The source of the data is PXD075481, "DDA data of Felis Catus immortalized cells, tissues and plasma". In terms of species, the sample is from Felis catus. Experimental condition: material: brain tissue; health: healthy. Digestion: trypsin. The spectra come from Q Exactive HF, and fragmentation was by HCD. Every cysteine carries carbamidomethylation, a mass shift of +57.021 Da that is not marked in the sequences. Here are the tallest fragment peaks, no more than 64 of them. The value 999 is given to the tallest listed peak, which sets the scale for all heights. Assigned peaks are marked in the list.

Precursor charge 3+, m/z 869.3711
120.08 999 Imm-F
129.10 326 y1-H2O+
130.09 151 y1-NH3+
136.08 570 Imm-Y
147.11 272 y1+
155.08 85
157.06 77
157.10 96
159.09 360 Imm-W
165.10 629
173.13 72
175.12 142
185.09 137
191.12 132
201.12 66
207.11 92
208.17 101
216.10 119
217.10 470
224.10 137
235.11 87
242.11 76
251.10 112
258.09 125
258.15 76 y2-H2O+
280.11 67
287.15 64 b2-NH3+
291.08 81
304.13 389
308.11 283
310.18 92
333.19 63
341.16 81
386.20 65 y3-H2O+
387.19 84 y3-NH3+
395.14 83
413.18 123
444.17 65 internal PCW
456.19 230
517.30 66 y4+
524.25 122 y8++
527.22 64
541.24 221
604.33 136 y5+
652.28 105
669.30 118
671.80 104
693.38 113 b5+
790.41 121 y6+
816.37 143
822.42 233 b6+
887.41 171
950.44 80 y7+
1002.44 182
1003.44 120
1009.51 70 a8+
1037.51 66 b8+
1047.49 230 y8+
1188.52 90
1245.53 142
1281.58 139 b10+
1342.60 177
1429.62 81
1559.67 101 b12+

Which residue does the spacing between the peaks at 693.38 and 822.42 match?
It works out to 129.04, which fits glutamate (E) (residue mass 129.04).

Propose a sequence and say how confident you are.
FREFLESQEDYDPCWSLQEK [90%]

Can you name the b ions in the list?
b5, b6, b8, b10 and b12.

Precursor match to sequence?
Error -19.8 ppm vs. calculated m/z 869.3883.

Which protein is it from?
Arf-GAP domain-containing protein (ARFGAP1, A0ABI7WFX5), residues 83 to 102.